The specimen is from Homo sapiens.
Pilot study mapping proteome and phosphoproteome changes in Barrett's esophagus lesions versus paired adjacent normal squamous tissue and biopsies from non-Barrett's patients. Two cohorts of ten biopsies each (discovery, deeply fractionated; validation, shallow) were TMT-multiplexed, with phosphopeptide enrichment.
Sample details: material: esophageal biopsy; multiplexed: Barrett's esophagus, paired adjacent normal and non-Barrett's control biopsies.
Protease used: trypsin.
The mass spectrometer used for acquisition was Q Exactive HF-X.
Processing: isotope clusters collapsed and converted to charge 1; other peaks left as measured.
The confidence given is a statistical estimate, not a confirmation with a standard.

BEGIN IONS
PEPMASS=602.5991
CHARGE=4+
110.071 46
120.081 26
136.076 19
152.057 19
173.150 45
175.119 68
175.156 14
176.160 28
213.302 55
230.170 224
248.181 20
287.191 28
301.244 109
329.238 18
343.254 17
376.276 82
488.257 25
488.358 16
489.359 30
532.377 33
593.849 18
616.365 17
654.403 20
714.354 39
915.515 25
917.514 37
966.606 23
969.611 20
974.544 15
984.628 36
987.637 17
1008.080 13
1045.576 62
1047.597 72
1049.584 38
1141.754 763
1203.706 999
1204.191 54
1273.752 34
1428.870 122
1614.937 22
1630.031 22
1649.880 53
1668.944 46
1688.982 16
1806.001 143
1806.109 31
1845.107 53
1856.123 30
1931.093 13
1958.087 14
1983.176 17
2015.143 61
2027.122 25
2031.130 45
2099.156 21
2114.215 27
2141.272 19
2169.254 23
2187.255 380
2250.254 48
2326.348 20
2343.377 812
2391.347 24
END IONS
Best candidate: (+229.16)-VM(+15.99)GFLADK(+229.16)K(+229.16)PEQGQR (highly likely, 90%)
Modifications: a TMT 6/10/11-plex tag on the N-terminus, oxidation on M2, a TMT 6/10/11-plex tag on K8 and a TMT 6/10/11-plex tag on K9; Molecular formula: C98[13C]12H182N25[15N]3O29S; Theoretical neutral mass: 2406.3662 Da; Precursor error: +0.5 ppm; Explained intensity: 17%; Backbone bonds with an ion: 6 of 14; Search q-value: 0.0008; Protein match: Cleavage and polyadenylation specificity factor subunit 3 (CPSF3, Q9UKF6); Position in protein: 466-480; Species: Homo sapiens; Order not shown by the fragments: M2-L5, A6-D7, P10-E11, Q12-Q14
Peak labels:
m/z 230.170: tag ion
m/z 1428.870: y8
m/z 301.244: a1
m/z 175.119: y1
m/z 2015.143: y14-64
m/z 1204.191: parent(2+)
m/z 714.354: y6
m/z 1856.123: b11-64
m/z 120.081: immonium F
m/z 915.515: b7-64
m/z 488.257: y4
m/z 2169.254: b14-64
m/z 1614.937: y10
m/z 1630.031: b9-64
m/z 329.238: b1
m/z 616.365: b4-64